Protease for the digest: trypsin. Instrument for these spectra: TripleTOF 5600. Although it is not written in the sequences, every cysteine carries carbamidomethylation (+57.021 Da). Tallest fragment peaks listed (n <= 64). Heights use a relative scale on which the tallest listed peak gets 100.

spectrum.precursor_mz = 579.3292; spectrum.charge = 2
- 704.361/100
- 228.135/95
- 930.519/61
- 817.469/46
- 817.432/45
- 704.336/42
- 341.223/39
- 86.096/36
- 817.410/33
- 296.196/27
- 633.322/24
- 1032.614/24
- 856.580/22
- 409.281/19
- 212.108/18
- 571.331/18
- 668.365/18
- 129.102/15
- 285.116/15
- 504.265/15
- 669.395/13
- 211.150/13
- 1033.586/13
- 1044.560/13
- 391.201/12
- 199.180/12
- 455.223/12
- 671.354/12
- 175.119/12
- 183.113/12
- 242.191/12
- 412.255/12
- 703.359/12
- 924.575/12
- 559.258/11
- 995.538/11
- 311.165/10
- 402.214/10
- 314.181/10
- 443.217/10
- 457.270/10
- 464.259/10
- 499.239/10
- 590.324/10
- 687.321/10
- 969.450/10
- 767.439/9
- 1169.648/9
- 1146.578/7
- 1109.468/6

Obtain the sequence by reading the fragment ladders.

Precursor record: m/z 579.3292 | charge 2+ | neutral mass 1156.644 Da.

Reading the y ions from the C-terminus, with water plus a proton (19.018) as the start:
y1 175.119: +156.101 = R
y3 391.201: +216.082 = possibly D + T, or E + S (order not shown)
y5 633.322: +242.121 = possibly E + L/I, or K + N, or N + Q (order not shown)
y6 704.361: +71.039 = A
y7 817.432: +113.071 = L/I
y8 930.519: +113.087 = L/I
y9 1044.560: +114.041 = N
What remains between the final y ion and the whole peptide (MH+)? 113.09 = L/I

Series: b; read from: N-terminus; start: a proton (1.007):
b2 228.135: +227.128 = possibly A + R, or L/I + N, or Q + V (order not shown)
b3 341.223: +113.088 = L/I

Sequence with mass gaps: LNLLA[242.121][216.082]R. Any L could be I.

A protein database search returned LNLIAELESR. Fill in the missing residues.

242.121 = EL (calculated 242.127)
216.082 = ES (calculated 216.075)
The peptide's calculated mass is 1156.645 Da.

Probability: 99%
Peak assignments: immonium L/I 86.096, y1 175.119, b2 228.135, b3 341.223, y3 391.201, NLIA internal 412.255, AELE internal 443.217, y5 633.322, y6-NH3 687.321, y6 704.361, y7 817.432, y8 930.519, y9 1044.560